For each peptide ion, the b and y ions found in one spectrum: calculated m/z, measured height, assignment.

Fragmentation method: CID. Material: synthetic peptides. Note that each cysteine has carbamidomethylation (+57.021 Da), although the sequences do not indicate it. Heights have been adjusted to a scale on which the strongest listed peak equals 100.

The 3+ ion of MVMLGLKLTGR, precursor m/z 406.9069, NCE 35
116.574=1 y(2)^2,167.098=1 y(3)^2,175.119=1 y(1)
223.640=1 y(4)^2,231.116=12 b(2),232.140=2 y(2)
287.687=1 y(5)^2,333.188=1 y(3),344.229=1 y(6)^2
362.157=1 b(3),372.740=7 y(7)^2,387.224=1 b(7)^2
429.282=8 y(8)^2,443.766=1 b(8)^2,446.272=3 y(4)
475.241=1 b(4),494.290=1 b(9)^2,494.802=100 y(9)^2
522.801=1 b(10)^2,532.262=1 b(5),544.336=53 y(10)^2
574.367=1 y(5),645.346=1 b(6),687.451=1 y(6)
744.473=1 y(7),773.441=1 b(7),857.557=1 y(8)
886.525=1 b(8)

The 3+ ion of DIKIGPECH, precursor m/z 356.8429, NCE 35
156.077=18 y(1),179.110=1 b(3)^2,223.079=1 y(3)^2
229.118=12 b(2),264.163=1 b(5)^2,271.605=7 y(4)^2
300.116=6 y(5)^2,312.689=58 b(6)^2,316.107=4 y(2)
357.213=1 b(3),377.211=1 b(7)^2,420.705=100 y(7)^2
445.150=3 y(3),457.226=5 b(8)^2,470.297=5 b(4)
477.247=5 y(8)^2,527.319=2 b(5),542.203=5 y(4)
599.224=2 y(5),624.372=1 b(6),712.308=1 y(6)

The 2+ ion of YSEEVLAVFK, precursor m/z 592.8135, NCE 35
251.103=25 b(2),294.181=32 y(2),338.723=1 y(6)^2
380.145=5 b(3),393.250=24 y(3),403.245=1 y(7)^2
464.287=55 y(4),467.766=6 y(8)^2,509.188=19 b(4)
511.282=2 y(9)^2,577.371=60 y(5),608.256=13 b(5)
676.439=48 y(6),721.340=20 b(6),792.377=15 b(7)
805.482=55 y(7),891.446=21 b(8),934.524=100 y(8)
1021.556=29 y(9),1038.514=8 b(9)